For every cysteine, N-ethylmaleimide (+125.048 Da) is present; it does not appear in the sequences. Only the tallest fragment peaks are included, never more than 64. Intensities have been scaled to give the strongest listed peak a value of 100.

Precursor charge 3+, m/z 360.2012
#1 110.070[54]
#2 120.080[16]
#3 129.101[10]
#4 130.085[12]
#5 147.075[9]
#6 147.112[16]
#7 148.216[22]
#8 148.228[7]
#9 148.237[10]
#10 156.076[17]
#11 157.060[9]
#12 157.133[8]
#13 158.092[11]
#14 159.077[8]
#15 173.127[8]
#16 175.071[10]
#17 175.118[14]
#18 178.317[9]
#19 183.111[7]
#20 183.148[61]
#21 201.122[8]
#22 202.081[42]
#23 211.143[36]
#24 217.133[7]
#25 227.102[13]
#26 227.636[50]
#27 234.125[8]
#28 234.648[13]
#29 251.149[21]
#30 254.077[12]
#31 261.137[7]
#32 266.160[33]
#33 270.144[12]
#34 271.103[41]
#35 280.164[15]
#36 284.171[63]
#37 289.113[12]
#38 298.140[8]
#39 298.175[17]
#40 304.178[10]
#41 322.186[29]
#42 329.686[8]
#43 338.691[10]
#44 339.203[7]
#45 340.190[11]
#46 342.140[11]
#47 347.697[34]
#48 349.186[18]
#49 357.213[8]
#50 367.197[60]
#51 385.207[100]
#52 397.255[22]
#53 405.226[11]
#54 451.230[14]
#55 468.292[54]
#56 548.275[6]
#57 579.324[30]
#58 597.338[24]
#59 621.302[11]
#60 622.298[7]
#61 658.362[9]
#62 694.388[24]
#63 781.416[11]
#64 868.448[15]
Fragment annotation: 110.070 [imm(H)] | 129.101 [y(1)-H2O] | 130.085 [y(1)-NH3] | 147.075 [int. SS-CO] | 147.112 [y(1)] | 157.060 [int. SS-H2O] | 173.127 [int. LS-CO] | 175.071 [int. SS] | 183.111 [int. LS-H2O] | 183.148 [a(2)] | 201.122 [int. LS] | 211.143 [b(2)] | 227.102 [int. PE] | 234.648 [y(4)^2] | 251.149 [int. LH] | 266.160 [y(2)-H2O] | 280.164 [b(3)-H2O] | 284.171 [y(2)] | 298.140 [int. PEA] | 298.175 [b(3)] | 322.186 [int. ALH] | 338.691 [y(6)-H2O^2] | 347.697 [y(6)^2] | 357.213 [a(4)] | 367.197 [b(4)-H2O] | 385.207 [b(4)] | 397.255 [y(3)] | 451.230 [int. EALH] | 468.292 [y(4)] | 579.324 [y(5)-H2O] | 597.338 [y(5)] | 694.388 [y(6)] | 781.416 [y(7)] | 868.448 [y(8)]
Potential peptides:
* PLSSPEALHK (confidence 99%)
Monoisotopic mass: 1077.5819 Da
Bonds covered: 8 of 9
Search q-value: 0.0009
Termini: one end was not made by the enzyme
Residues the ladder does not order: P1-L2

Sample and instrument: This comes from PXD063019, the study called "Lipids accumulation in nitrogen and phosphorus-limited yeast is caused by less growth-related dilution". The study's record names Yarrowia lipolytica and Rhodotorula toruloides. Conditions of this sample: strain: IFO0880; material: cells; method: label-free data-dependent acquisition, Orbitrap Fusion Lumos. Peptides were generated by digestion with trypsin. Ion dissociation was performed by HCD.